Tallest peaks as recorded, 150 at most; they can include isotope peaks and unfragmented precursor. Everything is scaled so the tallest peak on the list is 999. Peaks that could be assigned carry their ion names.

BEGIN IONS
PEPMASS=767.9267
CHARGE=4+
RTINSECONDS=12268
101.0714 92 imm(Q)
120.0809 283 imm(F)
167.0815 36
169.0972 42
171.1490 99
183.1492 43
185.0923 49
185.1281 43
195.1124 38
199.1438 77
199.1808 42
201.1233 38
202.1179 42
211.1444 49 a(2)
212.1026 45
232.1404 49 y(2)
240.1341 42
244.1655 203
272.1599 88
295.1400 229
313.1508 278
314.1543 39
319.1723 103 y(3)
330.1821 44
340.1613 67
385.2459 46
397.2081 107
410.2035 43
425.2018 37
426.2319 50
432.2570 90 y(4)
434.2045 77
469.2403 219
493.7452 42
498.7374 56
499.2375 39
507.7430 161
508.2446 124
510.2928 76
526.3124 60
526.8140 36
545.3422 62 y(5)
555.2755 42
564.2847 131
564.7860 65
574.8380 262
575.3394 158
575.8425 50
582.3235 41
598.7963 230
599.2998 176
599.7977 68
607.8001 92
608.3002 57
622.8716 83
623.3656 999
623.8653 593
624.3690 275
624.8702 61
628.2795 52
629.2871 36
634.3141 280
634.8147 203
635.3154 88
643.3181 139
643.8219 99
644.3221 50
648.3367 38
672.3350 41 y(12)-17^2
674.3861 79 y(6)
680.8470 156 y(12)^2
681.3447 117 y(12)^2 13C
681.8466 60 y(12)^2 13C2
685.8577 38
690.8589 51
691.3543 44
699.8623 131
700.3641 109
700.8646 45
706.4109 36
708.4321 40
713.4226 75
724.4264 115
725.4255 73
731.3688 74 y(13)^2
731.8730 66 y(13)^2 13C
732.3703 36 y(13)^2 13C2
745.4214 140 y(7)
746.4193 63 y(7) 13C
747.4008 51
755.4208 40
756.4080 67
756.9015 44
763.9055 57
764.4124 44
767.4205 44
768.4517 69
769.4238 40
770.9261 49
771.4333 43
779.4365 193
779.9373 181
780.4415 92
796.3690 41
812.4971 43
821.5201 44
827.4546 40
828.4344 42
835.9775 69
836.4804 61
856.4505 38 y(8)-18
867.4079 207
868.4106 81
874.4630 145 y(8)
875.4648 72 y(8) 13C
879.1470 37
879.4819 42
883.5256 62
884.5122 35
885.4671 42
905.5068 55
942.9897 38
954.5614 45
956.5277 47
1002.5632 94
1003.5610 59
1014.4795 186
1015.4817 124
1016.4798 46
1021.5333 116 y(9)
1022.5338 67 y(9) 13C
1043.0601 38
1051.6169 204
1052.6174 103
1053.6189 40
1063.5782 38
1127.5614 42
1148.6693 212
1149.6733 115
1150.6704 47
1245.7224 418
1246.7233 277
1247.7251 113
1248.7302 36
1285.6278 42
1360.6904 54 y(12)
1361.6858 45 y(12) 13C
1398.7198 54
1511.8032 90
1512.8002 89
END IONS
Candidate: (ac)-PVYKEKVVPLADIITPNQFEAELLSGR
Conf.: fairly confident, 90%
Runners-up: nothing close
Elemental formula: C141H226N34O42
Monoisotopic mass: 3067.6594 Da
Precursor mass error: +6.0 ppm
Intensity explained: 14%
Bond coverage: 10 of 26
Protein: Pyridoxal kinase (PDXK, O00764)
Location: 134-160
Organism: Homo sapiens

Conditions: The sample derives from Homo sapiens. Experimental condition: material: prostate tissue, FFPE radical prostatectomy; extract: whole cell protein extract, FASP digest; method: super-SILAC spike-in, SAX fractionation, Q Exactive. Fragmentation mode: HCD.